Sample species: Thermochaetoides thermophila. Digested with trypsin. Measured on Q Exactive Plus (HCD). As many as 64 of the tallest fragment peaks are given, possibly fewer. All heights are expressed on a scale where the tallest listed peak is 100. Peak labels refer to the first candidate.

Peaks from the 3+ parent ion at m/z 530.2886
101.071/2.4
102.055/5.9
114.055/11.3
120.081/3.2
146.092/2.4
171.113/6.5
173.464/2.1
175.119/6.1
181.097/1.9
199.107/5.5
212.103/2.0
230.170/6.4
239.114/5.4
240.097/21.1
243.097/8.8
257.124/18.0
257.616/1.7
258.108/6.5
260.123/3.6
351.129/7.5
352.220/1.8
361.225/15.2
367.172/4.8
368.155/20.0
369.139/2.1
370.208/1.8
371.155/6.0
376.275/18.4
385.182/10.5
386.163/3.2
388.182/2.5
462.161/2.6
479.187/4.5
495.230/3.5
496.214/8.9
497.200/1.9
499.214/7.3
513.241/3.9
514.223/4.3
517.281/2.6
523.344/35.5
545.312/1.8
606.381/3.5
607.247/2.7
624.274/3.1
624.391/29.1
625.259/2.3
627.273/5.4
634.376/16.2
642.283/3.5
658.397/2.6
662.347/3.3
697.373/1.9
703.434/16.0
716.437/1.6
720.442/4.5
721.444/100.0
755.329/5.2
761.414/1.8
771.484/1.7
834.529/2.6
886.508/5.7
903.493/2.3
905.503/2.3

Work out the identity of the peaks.
y1+ = 376.275 | y2+ = 523.344 | y3+ = 624.391 | y4+ = 721.444 | y4++ = 361.225 | y5+ = 834.529 | b1+ = 114.055 | b2+ = 243.097 | b3+ = 371.155 | b4+ = 499.214 | b5+ = 627.273 | b6+ = 755.329 | y3-H2O+ = 606.381 | y4-H2O+ = 703.434 | y4-H2O++ = 352.220 | internal PT-CO = 171.113 | internal PT-H2O = 181.097 | internal PT = 199.107 | internal EQ-H2O = 240.097 | internal QQ = 257.124 | internal EQ = 258.108 | internal QQI = 370.208 | internal QQQ = 385.182 | internal QQQQ = 513.241 | internal EQQQ = 514.223 | immonium Q = 101.071 | immonium E = 102.055 | immonium F = 120.081 | whole tag = 230.170

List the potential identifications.
- [Acetyl]-AEQQQQIPTFK[TMT6plex]	confident, 99%

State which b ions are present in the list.
b1, b2, b3, b4, b5 and b6.

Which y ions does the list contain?
y1, y2, y3, y4 and y5.